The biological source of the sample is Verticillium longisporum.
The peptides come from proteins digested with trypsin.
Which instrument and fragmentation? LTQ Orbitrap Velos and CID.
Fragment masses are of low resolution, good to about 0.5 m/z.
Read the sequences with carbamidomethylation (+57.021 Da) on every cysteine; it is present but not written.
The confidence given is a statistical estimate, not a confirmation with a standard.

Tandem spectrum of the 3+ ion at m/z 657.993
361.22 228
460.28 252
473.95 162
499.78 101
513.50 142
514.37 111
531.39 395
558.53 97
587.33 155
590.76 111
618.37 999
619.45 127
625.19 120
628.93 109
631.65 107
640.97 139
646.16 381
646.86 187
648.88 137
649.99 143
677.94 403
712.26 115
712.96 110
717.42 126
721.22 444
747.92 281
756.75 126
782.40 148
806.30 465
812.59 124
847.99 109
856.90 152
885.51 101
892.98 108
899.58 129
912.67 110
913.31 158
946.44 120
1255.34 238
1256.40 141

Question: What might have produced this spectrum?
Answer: LFYTQEMINDVSAVWR 0.99

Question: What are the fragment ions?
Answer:
618.37: y5
806.30: b14²⁺
721.22: b12²⁺
677.94: b11²⁺
531.39: y4
747.92: b13-H2O²⁺
460.28: y3
361.22: y2
473.95: y8²⁺
913.31: b7
856.90: y14²⁺
782.40: b6
899.58: b15²⁺
619.45: y5 M+1
756.75: b13²⁺
717.42: y6
946.44: y8

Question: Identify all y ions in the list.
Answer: y2, y3, y4, y5, y6, y8 and y14.

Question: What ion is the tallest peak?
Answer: The ion y5 gives the peak at m/z 618.37; it corresponds to the last 5 residues (SAVWR), charge 1+.